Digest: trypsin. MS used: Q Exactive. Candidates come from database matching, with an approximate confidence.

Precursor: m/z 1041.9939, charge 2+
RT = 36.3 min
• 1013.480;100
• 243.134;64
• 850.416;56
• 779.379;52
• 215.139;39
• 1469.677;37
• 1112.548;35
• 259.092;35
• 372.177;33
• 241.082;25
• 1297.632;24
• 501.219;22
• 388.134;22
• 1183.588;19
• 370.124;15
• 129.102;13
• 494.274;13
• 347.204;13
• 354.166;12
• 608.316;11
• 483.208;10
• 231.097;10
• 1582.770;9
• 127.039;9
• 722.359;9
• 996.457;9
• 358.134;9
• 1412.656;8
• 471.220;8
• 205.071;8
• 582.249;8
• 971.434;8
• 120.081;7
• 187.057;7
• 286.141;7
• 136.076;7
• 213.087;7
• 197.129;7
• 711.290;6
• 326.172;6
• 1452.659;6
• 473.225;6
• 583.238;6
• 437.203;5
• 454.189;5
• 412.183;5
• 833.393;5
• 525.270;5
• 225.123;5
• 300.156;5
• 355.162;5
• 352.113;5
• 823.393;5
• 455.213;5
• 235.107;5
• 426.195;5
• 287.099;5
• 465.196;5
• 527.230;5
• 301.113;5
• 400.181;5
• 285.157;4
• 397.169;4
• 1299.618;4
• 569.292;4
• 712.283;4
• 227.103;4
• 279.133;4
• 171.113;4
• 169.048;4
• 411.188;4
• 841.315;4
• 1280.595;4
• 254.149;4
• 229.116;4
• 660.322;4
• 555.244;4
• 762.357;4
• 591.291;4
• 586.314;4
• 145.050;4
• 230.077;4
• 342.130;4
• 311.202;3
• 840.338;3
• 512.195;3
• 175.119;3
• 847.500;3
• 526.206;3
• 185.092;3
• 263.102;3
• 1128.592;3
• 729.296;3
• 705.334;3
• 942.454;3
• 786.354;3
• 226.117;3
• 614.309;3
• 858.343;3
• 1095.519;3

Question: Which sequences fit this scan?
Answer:
#1 IEEELGDNAVYAGNNFRTA [0.99]

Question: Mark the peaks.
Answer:
120.081 → imm(F)
136.076 → imm(Y)
171.113 → internal LG
215.139 → a(2)
225.123 → b(2)-H2O
230.077 → internal DN
231.097 → internal EE-CO
235.107 → internal YA
241.082 → internal EE-H2O
243.134 → b(2)
259.092 → internal EE
285.157 → internal NAV
286.141 → internal LGD
287.099 → internal GDN
300.156 → internal ELG
301.113 → internal DNA
347.204 → y(3)
354.166 → b(3)-H2O
358.134 → internal GDNA
370.124 → internal EEE-H2O
372.177 → b(3)
388.134 → internal EEE
400.181 → internal LGDN
473.225 → a(4)
483.208 → b(4)-H2O
494.274 → y(4)
501.219 → b(4)
591.291 → y(5)-NH3
608.316 → y(5)
614.309 → b(5)
705.334 → y(6)-NH3
722.359 → y(6)
762.357 → y(7)-NH3
779.379 → y(7)
786.354 → b(7)
833.393 → y(8)-NH3
850.416 → y(8)
971.434 → b(9)
996.457 → y(9)-NH3
1013.480 → y(9)
1095.519 → y(10)-NH3
1112.548 → y(10)
1183.588 → y(11)
1280.595 → y(12)-NH3
1297.632 → y(12)
1412.656 → y(13)
1452.659 → y(14)-NH3
1469.677 → y(14)
1582.770 → y(15)

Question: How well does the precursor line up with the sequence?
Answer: The theoretical value, m/z 1041.9900, yields a relative error of +3.8 ppm.

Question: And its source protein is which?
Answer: Enolase (ENO, Q9HDT3, Alternaria alternata), residues 417 to 435.

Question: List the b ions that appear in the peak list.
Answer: b2, b3, b4, b5, b7 and b9.

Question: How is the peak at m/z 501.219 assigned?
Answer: Ion b(4) is the peak at m/z 501.219: the first 4 residues (IEEE), charge 1+.